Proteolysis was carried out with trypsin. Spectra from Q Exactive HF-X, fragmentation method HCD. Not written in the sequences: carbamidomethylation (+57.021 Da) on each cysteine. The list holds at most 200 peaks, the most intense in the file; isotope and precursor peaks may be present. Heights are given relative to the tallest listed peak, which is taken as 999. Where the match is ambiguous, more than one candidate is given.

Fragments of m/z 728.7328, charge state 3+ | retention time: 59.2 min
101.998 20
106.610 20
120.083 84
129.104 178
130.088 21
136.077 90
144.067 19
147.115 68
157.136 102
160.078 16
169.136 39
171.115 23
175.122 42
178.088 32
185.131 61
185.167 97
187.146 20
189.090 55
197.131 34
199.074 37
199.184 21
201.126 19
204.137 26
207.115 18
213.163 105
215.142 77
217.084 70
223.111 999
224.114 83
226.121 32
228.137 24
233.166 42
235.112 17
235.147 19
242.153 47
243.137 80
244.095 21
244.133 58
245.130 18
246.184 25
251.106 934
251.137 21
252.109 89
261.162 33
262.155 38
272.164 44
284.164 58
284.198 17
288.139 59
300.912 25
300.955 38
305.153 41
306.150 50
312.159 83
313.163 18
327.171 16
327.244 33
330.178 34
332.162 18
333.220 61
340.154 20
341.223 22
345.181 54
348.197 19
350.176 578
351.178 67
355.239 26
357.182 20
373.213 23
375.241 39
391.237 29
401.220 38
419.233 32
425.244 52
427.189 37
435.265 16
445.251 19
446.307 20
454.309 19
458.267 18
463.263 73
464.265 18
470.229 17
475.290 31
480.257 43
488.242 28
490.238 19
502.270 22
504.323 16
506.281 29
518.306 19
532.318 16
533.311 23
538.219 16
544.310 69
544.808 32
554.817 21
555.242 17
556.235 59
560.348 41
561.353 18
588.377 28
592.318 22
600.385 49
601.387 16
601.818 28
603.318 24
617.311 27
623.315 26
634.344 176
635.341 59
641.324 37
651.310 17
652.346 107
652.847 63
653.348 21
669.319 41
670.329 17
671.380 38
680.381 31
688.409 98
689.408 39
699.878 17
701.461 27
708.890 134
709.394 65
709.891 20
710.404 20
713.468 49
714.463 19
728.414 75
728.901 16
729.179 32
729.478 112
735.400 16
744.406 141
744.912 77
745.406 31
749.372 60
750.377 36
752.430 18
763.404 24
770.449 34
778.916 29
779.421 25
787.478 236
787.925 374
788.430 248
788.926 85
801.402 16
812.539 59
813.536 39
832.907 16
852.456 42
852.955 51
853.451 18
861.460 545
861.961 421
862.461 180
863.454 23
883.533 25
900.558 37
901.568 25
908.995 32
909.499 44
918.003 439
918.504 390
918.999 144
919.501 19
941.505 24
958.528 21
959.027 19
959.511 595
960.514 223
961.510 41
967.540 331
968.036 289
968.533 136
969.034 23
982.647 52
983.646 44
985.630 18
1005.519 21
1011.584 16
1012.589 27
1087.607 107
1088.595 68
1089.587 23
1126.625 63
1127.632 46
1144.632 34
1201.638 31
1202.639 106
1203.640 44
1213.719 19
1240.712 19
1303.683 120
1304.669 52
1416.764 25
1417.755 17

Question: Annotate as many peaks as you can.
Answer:
immonium F	120.083
immonium Y	136.077
int. AL-CO	157.136
y1	175.122
int. AL	185.131
int. VL-CO	185.167
int. LT-CO	187.146
int. TD-CO	189.090
int. LT-H2O	197.131
int. TD-H2O	199.074
int. IS	201.126
int. FS-CO	207.115
int. VL	213.163
int. LT	215.142
int. TD	217.084
a2	223.111
a2 iso1	224.114
int. LF-CO	233.166
int. FS	235.112
int. DQ	244.095
int. DK	244.133
y2-NH3	245.130
b2	251.106
b2 iso1	252.109
int. LF	261.162
y2	262.155
int. SAL	272.164
int. FSA-H2O	288.139
int. FSA	306.150
int. TDK-H2O	327.171
b3-H2O	332.162
int. TDK	345.181
int. LFS	348.197
b3	350.176
b3 iso1	351.178
int. IDQ	357.182
int. SALT	373.213
y3	375.241
int. LFSA	419.233
a4	435.265
b4-H2O	445.251
int. LTDK	458.267
b4	463.263
b4 iso1	464.265
y8²⁺	480.257
y4	506.281
y9²⁺	544.310
y9²⁺ iso1	544.808
b5-H2O	592.318
y10²⁺	601.818
y5-NH3	617.311
y5	634.344
y11²⁺	652.346
y11²⁺ iso1	652.847
y11²⁺ iso2	653.348
y12-H2O²⁺	699.878
y12²⁺	708.890
y12²⁺ iso1	709.394
y12²⁺ iso2	709.891
y13-H2O²⁺	735.400
y13²⁺	744.406
y13²⁺ iso1	744.912
y6	749.372
y6 iso1	750.377
y14-H2O²⁺	778.916
y14-H2O²⁺ iso1	779.421
y14²⁺	787.925
y14²⁺ iso1	788.430
y14²⁺ iso2	788.926
y15-H2O²⁺	852.456
y15-NH3²⁺	852.955
y15-NH3²⁺ iso1	853.451
y15²⁺	861.460
y15²⁺ iso1	861.961
y15²⁺ iso2	862.461
y16-H2O²⁺	908.995
y16-NH3²⁺	909.499
y16²⁺	918.003
y16²⁺ iso1	918.504
y16²⁺ iso2	918.999
y16²⁺ iso3	919.501
y8-H2O	941.505
y17-H2O²⁺	958.528
y17-H2O²⁺ iso1	959.027
y8	959.511
y8 iso1	960.514
y8 iso2	961.510
y17²⁺	967.540
y17²⁺ iso1	968.036
y17²⁺ iso2	968.533
y17²⁺ iso3	969.034
y9	1087.607
y10	1202.639
y10 iso1	1203.640
y11	1303.683
y12	1416.764
y12 iso1	1417.755

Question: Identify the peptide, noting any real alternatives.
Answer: SYVLFSALTDKPIDQMISR 90%

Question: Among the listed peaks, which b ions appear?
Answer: b2, b3 and b4.

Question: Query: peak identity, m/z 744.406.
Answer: That peak, m/z 744.406, is y13²⁺: the last 13 residues (ALTDKPIDQMISR), charge 2+.

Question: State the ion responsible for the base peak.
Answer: m/z 223.111: a2, the first 2 residues (SY), charge 1+, minus CO.